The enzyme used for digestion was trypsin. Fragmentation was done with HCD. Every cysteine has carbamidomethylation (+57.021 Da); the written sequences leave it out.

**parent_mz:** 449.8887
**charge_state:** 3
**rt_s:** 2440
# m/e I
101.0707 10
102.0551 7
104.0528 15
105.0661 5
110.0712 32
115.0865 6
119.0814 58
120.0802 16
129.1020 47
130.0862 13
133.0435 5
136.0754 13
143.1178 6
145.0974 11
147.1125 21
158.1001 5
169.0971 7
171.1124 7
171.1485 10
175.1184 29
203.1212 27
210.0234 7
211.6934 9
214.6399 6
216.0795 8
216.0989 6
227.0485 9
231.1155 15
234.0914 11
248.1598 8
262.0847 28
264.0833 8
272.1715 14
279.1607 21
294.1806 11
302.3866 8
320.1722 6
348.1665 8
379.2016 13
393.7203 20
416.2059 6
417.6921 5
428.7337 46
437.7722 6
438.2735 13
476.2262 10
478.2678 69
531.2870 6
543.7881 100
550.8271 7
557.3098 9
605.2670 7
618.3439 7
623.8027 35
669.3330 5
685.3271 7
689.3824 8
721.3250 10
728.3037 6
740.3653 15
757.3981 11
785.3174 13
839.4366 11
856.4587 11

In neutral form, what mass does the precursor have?
A neutral mass of 1346.644 Da follows from (m/z − 1.00728) × 3.

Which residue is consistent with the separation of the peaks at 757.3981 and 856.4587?
The gap equals 99.0606 and corresponds to valine (V), which has a residue mass of 99.0684.

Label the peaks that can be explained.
[(175.1184, "y1+"), (272.1715, "y2+"), (214.6399, "y3++"), (557.3098, "y4+"), (279.1607, "y4++"), (757.3981, "y6+"), (379.2016, "y6++"), (856.4587, "y7+"), (428.7337, "y7++"), (478.2678, "y8++"), (543.7881, "y9++"), (623.8027, "y10++"), (416.2059, "y10+++"), (262.0847, "b2+"), (669.3330, "y5-NH3+"), (740.3653, "y6-NH3+"), (839.4366, "y7-NH3+"), (234.0914, "a2+"), (143.1178, "int VA-CO"), (171.1124, "int VA"), (203.1212, "int MV-CO"), (231.1155, "int MV"), (102.0551, "imm E"), (104.0528, "imm M"), (133.0435, "imm C(cam)")]

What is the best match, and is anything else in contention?
* TCMVVAEERPR 99%